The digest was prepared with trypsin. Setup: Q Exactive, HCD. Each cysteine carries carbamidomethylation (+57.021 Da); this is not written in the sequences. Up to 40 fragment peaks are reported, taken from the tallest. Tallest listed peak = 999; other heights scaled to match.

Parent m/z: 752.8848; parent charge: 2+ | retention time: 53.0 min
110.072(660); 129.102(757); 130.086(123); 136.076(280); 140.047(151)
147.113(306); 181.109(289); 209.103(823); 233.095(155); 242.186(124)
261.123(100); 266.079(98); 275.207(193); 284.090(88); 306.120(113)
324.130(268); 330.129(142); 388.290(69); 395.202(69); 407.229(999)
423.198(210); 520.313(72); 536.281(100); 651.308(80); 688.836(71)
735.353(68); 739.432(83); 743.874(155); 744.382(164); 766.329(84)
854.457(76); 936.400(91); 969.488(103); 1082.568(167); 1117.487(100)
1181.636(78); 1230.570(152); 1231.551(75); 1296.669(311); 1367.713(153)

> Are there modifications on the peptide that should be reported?
None to report.

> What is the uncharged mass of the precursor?
1503.755 Da; that is (m/z − 1.00728) times 2.

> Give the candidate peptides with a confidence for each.
HADVIDDTSYLKK
Est. probability: 99%
Next best: nothing close

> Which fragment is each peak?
[(110.07, "imm(H)"), (129.10, "y1-H2O"), (130.09, "y1-NH3"), (136.08, "imm(Y)"), (147.11, "y1"), (181.11, "a2"), (209.10, "b2"), (242.19, "int. LK"), (275.21, "y2"), (306.12, "b3-H2O"), (324.13, "b3"), (388.29, "y3"), (395.20, "a4"), (423.20, "b4"), (536.28, "b5"), (651.31, "b6"), (739.43, "y6"), (743.87, "p-H2O++"), (744.38, "p-NH3++"), (766.33, "b7"), (854.46, "y7"), (936.40, "b9-H2O"), (969.49, "y8"), (1082.57, "y9"), (1117.49, "b10"), (1181.64, "y10"), (1230.57, "b11"), (1296.67, "y11"), (1367.71, "y12")]

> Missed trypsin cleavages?
Cleavage was missed after K12, for a total of 1.

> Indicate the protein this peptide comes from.
Prohibitin (NEMVEDRAFT_v1g242223, A7S1L7), residues 283 to 295.

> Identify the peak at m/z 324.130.
The ion b3 gives the peak at m/z 324.130; it corresponds to the first 3 residues (HAD), charge 1+.